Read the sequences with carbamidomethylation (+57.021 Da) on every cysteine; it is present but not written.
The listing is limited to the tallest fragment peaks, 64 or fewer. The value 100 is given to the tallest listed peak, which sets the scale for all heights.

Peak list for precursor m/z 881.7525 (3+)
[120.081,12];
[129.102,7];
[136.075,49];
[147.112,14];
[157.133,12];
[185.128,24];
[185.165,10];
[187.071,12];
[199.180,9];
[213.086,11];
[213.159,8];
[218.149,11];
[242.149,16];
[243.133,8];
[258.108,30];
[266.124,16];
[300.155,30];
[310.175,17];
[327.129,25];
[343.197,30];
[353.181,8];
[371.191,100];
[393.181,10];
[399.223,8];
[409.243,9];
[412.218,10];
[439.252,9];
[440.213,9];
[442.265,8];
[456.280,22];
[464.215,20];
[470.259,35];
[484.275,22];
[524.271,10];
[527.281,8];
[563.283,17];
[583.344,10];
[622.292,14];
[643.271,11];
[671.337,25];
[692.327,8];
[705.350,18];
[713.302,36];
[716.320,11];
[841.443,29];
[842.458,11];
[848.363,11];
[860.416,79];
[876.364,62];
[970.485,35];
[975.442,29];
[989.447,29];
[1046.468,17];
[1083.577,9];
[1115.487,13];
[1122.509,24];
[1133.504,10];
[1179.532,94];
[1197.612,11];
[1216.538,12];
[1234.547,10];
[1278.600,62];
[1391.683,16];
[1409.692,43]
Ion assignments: no assignments
Best match: no peptide assigned

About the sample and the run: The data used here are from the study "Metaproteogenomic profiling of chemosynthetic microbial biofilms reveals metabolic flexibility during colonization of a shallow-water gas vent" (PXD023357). Recorded for this sample: organism: microbial mat metagenome (Epsilon- and Gammaproteobacteria); material: filamentous microbial biofilm; setting: shallow-water marine gas vent, about 3 m depth; extract: total protein, Laemmli buffer and urea, in-gel trypsin digest; method: label-free nanoLC-MS/MS, C18, Q Exactive HF, data-dependent acquisition. enzyme=trypsin.